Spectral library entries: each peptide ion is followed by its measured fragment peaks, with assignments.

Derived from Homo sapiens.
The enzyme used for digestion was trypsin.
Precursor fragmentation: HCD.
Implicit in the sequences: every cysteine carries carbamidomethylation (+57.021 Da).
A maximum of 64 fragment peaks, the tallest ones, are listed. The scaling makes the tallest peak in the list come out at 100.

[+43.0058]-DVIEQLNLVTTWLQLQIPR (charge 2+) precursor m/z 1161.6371
(175.1186,21) [y1]; (228.1334,7) [internal LN]; (230.1127,5) [a2]; (243.1339,12) [internal IE]; (244.0921,6)
(255.1445,10) [y2-NH3]; (258.1078,52) [b2]; (261.1223,5); (271.1394,9); (272.1713,100) [y2]
(325.1861,4); (327.2018,14) [internal NLV]; (342.2023,8) [internal VIE]; (343.1964,12) [a3]; (353.1808,4) [b3-H2O]
(371.1917,69) [b3]; (374.2058,5); (385.2554,24) [y3]; (400.1818,31); (423.2603,7)
(440.2859,14) [internal LNLV]; (452.2482,4); (470.2605,4) [internal VIEQ]; (485.2349,4) [internal EQLN]; (500.2336,39) [b4]
(513.3120,14) [y4]; (583.3456,7); (598.3221,6); (626.3973,16) [y5]; (628.2935,21) [b5]
(741.3786,21) [b6]; (754.4559,14) [y6]; (855.4219,6) [b7]; (867.5421,13) [y7]; (968.5035,35) [b8]
(1005.6000,5); (1053.6208,16) [y8]; (1067.5697,17) [b9]; (1090.4828,6); (1118.6788,12)
(1144.6652,7); (1152.5592,5); (1154.6730,11) [y9]; (1219.6975,5); (1238.7218,4)
(1251.6697,5) [b11-H2O]; (1255.7135,37) [y10]; (1340.9352,5); (1354.7800,30) [y11]; (1436.7627,7)
(1437.7513,10) [b12-H2O]; (1467.8790,6) [y12]; (1468.8734,12); (1494.9850,4); (1565.9062,6)
(1581.9133,18) [y13]; (1582.9124,29) [y13 isotope]; (1691.9695,9); (1695.0073,6) [y14]; (1696.0242,10) [y14 isotope]
(1807.0558,5); (1810.0024,11); (1810.9784,24); (1824.0930,7)
Certainty: high, 90%

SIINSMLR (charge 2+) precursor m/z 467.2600
(128.1073,2); (136.0760,1); (169.1339,1); (173.1289,78) [a2]; (175.1196,4) [y1]
(199.1814,1); (201.1238,36) [b2]; (217.1379,2); (228.1347,4) [internal IN]; (245.1319,2) [y4-NH3++]
(269.1864,2); (276.1675,2); (288.2030,3) [y2]; (314.2081,4) [b3]; (358.2002,3) [y6-H2O++]
(358.6935,5) [y6-NH3++]; (367.2052,11) [y6++]; (419.2442,4) [y3]; (423.7487,1) [y7++]; (506.2765,18) [y4]
(577.2747,2); (602.3095,2) [y5-H2O]; (603.2935,4) [y5-NH3]; (620.3195,54) [y5]; (631.2904,1)
(690.3563,3); (715.3891,1) [y6-H2O]; (716.3765,6) [y6-NH3]; (733.4037,100) [y6]; (744.3738,1)
Certainty: high, 90%

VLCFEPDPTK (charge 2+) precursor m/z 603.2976
(110.0717,15); (120.0812,10) [imm. F]; (129.1025,39) [y1-H2O]; (129.1315,13); (130.0863,13) [y1-NH3]
(131.1181,8); (133.0431,44) [imm. C(cam)]; (136.0759,11); (147.1129,29) [y1]; (157.1338,12)
(159.0917,8); (171.1127,20) [internal PT-CO]; (175.1191,15); (183.1490,13); (185.1288,7)
(185.1648,100) [a2]; (199.1080,29) [internal PT]; (211.1442,17); (213.1597,35) [b2]; (215.1386,7)
(216.0984,16); (245.1281,7); (247.1967,11); (248.1601,13) [y2]; (251.1503,10)
(273.1757,10); (274.1201,11) [internal LC]; (280.1118,25) [internal CF-CO]; (294.1808,6); (299.0802,7)
(308.1056,16) [internal CF]; (310.2119,10); (312.1919,42); (319.1122,12); (327.2026,11) [y3-H2O]
(345.2131,91) [y3]; (373.1906,18) [b3]; (383.2663,8); (411.2594,10); (437.1494,30) [internal CFE]
(457.1859,6); (460.2390,6) [y4]; (498.2946,8); (516.2903,9); (531.3010,11)
(557.2929,84) [y5]; (585.3228,8); (612.3748,18); (615.3452,6); (644.3882,13)
(660.3965,12); (668.3268,21) [y6-H2O]; (686.3356,21) [y6]; (709.4235,73); (760.4128,8)
(796.4555,70); (833.4052,55) [y7]; (887.4727,7); (895.5237,27); (956.5186,6)
(976.4117,7) [y8-NH3]; (993.4341,76) [y8]; (1008.6005,16); (1106.5188,10) [y9]
Certainty: very high, 99%